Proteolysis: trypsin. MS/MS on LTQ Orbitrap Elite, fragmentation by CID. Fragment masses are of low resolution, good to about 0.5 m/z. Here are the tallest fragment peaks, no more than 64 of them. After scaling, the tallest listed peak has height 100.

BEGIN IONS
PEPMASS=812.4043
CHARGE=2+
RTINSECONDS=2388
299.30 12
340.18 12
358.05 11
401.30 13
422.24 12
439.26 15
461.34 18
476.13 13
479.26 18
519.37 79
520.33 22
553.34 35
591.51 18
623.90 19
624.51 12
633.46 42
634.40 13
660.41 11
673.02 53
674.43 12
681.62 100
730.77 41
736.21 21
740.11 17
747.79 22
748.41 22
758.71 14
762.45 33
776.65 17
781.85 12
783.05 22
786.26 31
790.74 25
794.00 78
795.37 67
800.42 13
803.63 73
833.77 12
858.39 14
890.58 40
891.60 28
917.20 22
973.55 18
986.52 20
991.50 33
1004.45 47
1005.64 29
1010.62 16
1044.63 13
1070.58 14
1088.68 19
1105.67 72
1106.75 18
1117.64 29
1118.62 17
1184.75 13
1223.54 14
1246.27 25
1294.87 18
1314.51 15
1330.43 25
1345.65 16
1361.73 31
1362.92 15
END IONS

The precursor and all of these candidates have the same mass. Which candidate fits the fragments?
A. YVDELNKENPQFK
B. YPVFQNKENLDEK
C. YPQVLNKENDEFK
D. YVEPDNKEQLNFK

(A)
The counts of b and y ions that match are 16 for A, 5 for B, 3 for C and 4 for D.

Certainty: 99%
Annotated peaks: 422.24 (y3), 479.26 (a4), 519.37 (y4), 520.33 (y4 13C), 553.34 (b9^2+), 623.90 (y10^2+), 633.46 (y5), 634.40 (y5 13C), 681.62 (y11^2+), 762.45 (y6), 803.63 (parent-H2O^2+), 890.58 (y7), 891.60 (y7 13C), 973.55 (b8-H2O), 986.52 (y8-H2O), 991.50 (b8), 1004.45 (y8), 1005.64 (y8 13C), 1088.68 (b9-NH3), 1105.67 (b9), 1106.75 (b9 13C), 1117.64 (y9), 1118.62 (y9 13C), 1184.75 (b10-H2O), 1361.73 (y11), 1362.92 (y11 13C)